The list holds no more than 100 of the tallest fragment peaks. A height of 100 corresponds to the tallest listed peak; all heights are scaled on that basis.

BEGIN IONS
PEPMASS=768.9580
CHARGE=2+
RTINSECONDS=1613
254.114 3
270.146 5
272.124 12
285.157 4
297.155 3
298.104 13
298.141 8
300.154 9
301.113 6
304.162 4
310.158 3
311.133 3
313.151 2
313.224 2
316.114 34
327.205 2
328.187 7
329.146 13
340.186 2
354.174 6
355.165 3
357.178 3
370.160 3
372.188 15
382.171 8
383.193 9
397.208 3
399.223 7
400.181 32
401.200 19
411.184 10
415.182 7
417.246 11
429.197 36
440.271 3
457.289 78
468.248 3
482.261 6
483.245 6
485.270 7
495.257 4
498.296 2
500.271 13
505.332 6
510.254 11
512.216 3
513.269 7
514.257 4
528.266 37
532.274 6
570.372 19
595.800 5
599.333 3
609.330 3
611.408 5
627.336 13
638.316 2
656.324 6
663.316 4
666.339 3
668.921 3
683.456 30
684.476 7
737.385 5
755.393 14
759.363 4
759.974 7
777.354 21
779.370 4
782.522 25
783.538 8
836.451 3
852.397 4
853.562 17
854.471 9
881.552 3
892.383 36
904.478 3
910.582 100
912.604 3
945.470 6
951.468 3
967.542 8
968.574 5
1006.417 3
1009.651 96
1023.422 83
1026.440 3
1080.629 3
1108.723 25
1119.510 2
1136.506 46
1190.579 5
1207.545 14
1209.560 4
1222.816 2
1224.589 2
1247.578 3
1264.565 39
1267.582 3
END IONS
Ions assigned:
457.289,y4
570.372,y5 +I
683.456,y6 +L
782.522,y7 +V
853.562,y8 +A
910.582,y9 +G
1009.651,y10 +V
505.332,y10²⁺
1108.723,y11 +V
611.408,y12²⁺ +L
668.921,y13²⁺ +D
316.114,b3 +EAD
429.197,b4 +L
528.266,b5 +V
627.336,b6 +V
755.393,b8 +GA
967.542,b10 +VL
1080.629,b11 +I
298.104,b3-H2O
411.184,b4-H2O
510.254,b5-H2O
666.339,b7-H2O
737.385,b8-H2O
836.451,b9-H2O
401.200,a4
500.271,a5
300.154,int(ADL)
327.205,int(VVGA)
328.187,int(DLV)
399.223,int(ADLV)
Candidate: EADLVVGAVLIPGRK (99%)
Molecular formula: C69H121N19O20; Precursor mass error: -1.4 ppm; Share of listed intensity explained: 53%; Cleavages seen: 10 of 14; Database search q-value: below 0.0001; Measured neutral mass: 1535.901 Da; Residues whose order the peaks leave open: E1-A2, P12-K15
Probably mixed in: DGVGAIMDNMDLER, charge 2, m/z 768.34; its peaks: b3 272.124, y2 304.162, b4 329.146, b5 400.181, y3 417.246, b6 513.269, y4 532.274, y5 663.316, y6 777.354, y7 892.383, y8 1023.422, y9 1136.506, y10 1207.545, y11 1264.565

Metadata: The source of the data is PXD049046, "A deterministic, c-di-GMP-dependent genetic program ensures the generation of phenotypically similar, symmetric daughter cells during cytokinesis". The sample derives from Myxococcus xanthus. Experimental condition: material: cells; treatment: biotin 100 µM and cephalexin 35 µg/ml; time: 4 h; medium: 1% CTT liquid medium; extract: streptavidin enrichment of biotinylated proteins, on-bead tryptic digest. The digest was prepared with trypsin. Instrument = Orbitrap Exploris 480; fragmentation = HCD.